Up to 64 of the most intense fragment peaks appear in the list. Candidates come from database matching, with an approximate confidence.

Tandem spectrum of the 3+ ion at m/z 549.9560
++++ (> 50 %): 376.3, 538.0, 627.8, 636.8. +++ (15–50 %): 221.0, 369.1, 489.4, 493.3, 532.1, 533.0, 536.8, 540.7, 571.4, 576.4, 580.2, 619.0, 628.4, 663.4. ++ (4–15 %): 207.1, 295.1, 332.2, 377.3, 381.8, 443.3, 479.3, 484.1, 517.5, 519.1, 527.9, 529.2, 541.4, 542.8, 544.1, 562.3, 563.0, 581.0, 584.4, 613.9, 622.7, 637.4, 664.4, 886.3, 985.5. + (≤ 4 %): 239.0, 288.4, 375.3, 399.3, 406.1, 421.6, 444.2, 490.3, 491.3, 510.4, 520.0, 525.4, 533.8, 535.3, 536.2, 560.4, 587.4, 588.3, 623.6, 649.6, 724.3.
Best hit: DSFSHSPGAVSSLK[TMT6plex], confident, 99%
Theoretical neutral mass: 1646.8467 Da
Mass error: -0.3 ppm
Intensity explained: 61%
Cleavages seen: 6 of 13
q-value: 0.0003
Species: Homo sapiens
Precursor neutral mass: 1646.846 Da
Peak annotations:
  332.2 b3-H2O or y4++
  376.3 y1
  377.3 y1 iso1
  489.4 y2
  490.3 y2 iso1
  493.3 b10++
  527.9 b11-H2O++
  536.8 b11++
  538.0 y9++
  544.1 parent-H2O+++
  571.4 b12-H2O++
  576.4 y3
  580.2 b12++
  627.8 b13-H2O++
  636.8 b13++
  663.4 y4
  664.4 y4 iso1
  886.3 b9
  985.5 b10

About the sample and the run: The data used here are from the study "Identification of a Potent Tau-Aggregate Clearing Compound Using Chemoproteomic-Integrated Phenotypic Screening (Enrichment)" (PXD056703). Organism: Homo sapiens. Conditions of this sample: strain: SH-SY5Y; material: cell lysate; extract: streptavidin enrichment of probe-labelled proteins. Peptides were generated by digestion with trypsin. The measurements used Orbitrap Fusion Lumos as the mass spectrometer and CID for fragmentation. The fragment scans are low resolution (about ±0.5 m/z).